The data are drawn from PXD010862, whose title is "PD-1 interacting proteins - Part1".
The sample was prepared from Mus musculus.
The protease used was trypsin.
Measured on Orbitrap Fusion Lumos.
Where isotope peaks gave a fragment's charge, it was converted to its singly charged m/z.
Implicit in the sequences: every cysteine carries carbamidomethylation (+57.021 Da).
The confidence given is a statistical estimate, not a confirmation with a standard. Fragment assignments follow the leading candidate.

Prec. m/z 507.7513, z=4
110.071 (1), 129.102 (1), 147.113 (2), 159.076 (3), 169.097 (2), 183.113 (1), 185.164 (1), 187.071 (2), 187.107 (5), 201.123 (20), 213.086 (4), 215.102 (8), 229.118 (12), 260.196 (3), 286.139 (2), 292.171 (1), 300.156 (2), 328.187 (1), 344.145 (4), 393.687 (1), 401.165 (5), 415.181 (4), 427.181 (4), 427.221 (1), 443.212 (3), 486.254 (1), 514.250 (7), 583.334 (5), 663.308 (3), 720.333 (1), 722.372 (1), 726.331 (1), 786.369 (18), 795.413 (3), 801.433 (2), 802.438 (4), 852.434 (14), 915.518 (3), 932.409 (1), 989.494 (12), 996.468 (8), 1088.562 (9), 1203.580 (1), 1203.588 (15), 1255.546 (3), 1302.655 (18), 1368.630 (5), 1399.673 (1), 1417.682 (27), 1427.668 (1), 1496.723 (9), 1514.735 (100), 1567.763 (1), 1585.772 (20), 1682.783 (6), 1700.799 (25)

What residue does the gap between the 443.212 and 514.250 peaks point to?
The distance between the peaks is 71.038, which fits the residue mass of alanine (A), 71.037.

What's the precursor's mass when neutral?
The neutral mass is 2026.976 Da, from (m/z − 1.00728) × 4.

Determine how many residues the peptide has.
Number of residues: 18.

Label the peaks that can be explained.
147.113 y1 +K, 260.196 y2 +L, 583.334 y4 +WH, 292.171 y4²⁺, 795.413 y6 +PD, 852.434 y7 +G, 989.494 y8 +H, 1088.562 y9 +V, 1203.588 y10 +D, 1302.655 y11 +V, 1417.682 y12 +D, 1514.735 y13 +P, 1585.772 y14 +A, 1700.799 y15 +S[Formyl], 215.102 b2 +VD, 328.187 b3 +I, 443.212 b4 +S[Formyl], 514.250 b5 +A, 726.331 b7 +PD, 129.102 y1-H2O, 1399.673 y12-H2O, 1496.723 y13-H2O, 1567.763 y14-H2O, 1682.783 y15-H2O, 187.107 a2, 486.254 a5, 159.076 int S[Formyl]A-CO, 169.097 int AP, 187.071 int S[Formyl]A, 201.123 int DI-CO, 213.086 int PD, 229.118 int DI, 300.156 int IS[Formyl]A, 344.145 int DIS[Formyl], 415.181 int DIS[Formyl]A, 427.181 int PDVD, 663.308 int PDVDVH, 110.071 imm. H

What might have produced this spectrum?
VDIS[Formyl]APDVDVHGPDWHLK (confidence 90%)

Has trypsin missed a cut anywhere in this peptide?
Zero missed sites.

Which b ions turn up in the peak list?
b2, b3, b4, b5 and b7.

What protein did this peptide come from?
AHNAK nucleoprotein (Ahnak, E9Q616), residues 4412 to 4429.